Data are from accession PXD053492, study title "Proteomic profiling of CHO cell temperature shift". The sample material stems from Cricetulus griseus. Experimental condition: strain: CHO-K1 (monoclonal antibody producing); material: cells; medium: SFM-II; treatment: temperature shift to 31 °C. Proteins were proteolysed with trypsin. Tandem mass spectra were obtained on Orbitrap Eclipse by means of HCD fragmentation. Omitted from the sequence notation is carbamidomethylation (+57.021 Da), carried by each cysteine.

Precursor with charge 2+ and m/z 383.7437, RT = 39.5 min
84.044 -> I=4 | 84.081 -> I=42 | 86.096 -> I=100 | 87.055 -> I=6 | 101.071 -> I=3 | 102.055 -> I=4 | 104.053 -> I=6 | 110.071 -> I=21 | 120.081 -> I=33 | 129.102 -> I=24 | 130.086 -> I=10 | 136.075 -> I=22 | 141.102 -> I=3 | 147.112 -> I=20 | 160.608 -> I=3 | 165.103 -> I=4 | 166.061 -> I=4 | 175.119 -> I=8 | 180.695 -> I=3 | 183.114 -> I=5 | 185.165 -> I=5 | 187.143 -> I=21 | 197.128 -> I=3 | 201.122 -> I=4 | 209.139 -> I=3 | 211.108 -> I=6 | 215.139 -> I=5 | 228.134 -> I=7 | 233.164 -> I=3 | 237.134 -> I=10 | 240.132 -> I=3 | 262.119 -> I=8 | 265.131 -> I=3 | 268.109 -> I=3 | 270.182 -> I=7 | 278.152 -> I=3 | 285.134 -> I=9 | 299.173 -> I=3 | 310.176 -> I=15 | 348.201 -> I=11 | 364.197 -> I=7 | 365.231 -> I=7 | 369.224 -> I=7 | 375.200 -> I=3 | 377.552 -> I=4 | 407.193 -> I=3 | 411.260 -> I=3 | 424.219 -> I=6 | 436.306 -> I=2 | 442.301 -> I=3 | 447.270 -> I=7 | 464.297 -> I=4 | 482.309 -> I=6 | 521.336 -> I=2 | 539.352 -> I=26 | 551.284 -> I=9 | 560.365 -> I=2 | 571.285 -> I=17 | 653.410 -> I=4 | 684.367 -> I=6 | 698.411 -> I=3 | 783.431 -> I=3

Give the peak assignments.
84.081 K-17 immonium, 86.096 L/I immonium, 87.055 N immonium, 129.102 y1-18, 130.086 y1-17, 147.112 y1, 211.108 b2-17, 228.134 b2, 270.182 y5(2+), 442.301 y4, 539.352 y5

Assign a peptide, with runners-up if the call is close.
INPPVVK [0.90]
Likely interfering peptide: KVHVIFNYK (3+), giving 310.176 y2, 365.231 b3, 424.219 y3, 464.297 b4, 571.285 y4, 684.367 y5